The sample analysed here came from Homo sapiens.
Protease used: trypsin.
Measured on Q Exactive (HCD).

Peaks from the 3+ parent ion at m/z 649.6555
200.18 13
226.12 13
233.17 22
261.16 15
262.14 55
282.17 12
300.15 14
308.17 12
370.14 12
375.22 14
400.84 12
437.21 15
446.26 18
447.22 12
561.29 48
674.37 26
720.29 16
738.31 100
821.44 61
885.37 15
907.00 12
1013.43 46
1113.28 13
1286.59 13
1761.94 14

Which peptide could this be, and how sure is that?
IGHEN[Deamidated]GEFQIFLDALDK
Est. probability: 0.95

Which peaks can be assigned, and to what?
internal IF-CO 233.17, internal IF 261.16, y2 262.14, internal LDA 300.15, b3 308.17, y3 375.22, b4 437.21, y4 446.26, internal FLDA 447.22, y5 561.29, y6 674.37, b7-H2O 720.29, b7 738.31, y7 821.44, b8 885.37, b9 1013.43

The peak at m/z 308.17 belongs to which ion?
Peak m/z 308.17 -> b3: the first 3 residues (IGH), charge 1+.

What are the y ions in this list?
y2, y3, y4, y5, y6 and y7.

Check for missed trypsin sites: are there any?
Count: 0.